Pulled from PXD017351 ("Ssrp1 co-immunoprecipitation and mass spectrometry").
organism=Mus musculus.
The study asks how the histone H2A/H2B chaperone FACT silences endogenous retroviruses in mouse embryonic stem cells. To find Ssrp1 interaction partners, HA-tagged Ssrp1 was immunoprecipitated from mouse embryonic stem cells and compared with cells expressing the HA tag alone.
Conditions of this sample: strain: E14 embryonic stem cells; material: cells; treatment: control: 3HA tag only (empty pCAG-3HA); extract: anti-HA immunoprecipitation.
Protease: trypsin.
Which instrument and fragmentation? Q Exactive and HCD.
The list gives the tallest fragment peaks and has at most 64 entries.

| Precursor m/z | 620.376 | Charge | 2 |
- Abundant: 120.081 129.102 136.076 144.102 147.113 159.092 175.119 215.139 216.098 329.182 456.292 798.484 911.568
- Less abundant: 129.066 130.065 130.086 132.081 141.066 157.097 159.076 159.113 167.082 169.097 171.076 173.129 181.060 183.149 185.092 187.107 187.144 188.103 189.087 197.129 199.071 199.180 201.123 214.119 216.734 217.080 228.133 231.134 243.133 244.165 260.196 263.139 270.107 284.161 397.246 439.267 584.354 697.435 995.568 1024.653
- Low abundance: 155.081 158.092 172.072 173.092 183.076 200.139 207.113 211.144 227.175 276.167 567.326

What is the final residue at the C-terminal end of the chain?
R, arginine.

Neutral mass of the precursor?
Neutral mass: 1238.737 Da; formula: (m/z − 1.00728) × 2.

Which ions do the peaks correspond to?
y(1) +R (175.119) | y(4) +PAL (456.292) | y(5) +Q (584.354) | y(6) +L (697.435) | y(7) +T (798.484) | y(8) +L (911.568) | y(9) +L (1024.653) | b(2) +TN (216.098) | b(3) +L (329.182) | y(1)-NH3 (158.092) | y(4)-NH3 (439.267) | y(5)-NH3 (567.326) | b(2)-NH3 (199.071) | a(2) (188.103)

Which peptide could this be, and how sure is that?
  TNLLTLQPALR	99%

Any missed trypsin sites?
It has none.

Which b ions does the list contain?
b2 and b3.

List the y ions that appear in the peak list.
y1, y4, y5, y6, y7, y8 and y9.

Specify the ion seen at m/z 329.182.
The annotation at m/z 329.182 is b(3), which stands for the first 3 residues (TNL), charge 1+.